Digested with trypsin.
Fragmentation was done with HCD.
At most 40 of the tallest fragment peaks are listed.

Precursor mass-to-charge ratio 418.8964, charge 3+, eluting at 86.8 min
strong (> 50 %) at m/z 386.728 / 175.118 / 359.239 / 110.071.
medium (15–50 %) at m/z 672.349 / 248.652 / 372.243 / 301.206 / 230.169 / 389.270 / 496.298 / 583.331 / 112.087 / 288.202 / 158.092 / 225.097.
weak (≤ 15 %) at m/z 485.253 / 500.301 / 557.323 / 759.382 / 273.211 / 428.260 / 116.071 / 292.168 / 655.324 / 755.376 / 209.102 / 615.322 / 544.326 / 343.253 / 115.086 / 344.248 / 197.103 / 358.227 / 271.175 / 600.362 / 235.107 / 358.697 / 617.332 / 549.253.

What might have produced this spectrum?
[+229.1629]-AAQGDSHALR, probability 99%

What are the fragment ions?
110.071 = immonium H, 112.087 = immonium R-NH3, 158.092 = y1-NH3, 175.118 = y1, 197.103 = internal SH-CO, 209.102 = internal HA, 225.097 = internal SH, 230.169 = cleaved tag, 248.652 = y4^2+, 271.175 = y2-NH3, 273.211 = a1, 288.202 = y2, 292.168 = y5^2+, 301.206 = b1, 344.248 = a2, 359.239 = y3, 372.243 = b2, 496.298 = y4, 500.301 = b3, 557.323 = b4, 583.331 = y5, 655.324 = b5-NH3, 672.349 = b5, 755.376 = y7, 759.382 = b6

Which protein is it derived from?
Uncharacterized protein (CHLRE_03g168000v5, A0A2K3DWV8), residues 73 to 82.

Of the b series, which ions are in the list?
b1, b2, b3, b4, b5 and b6.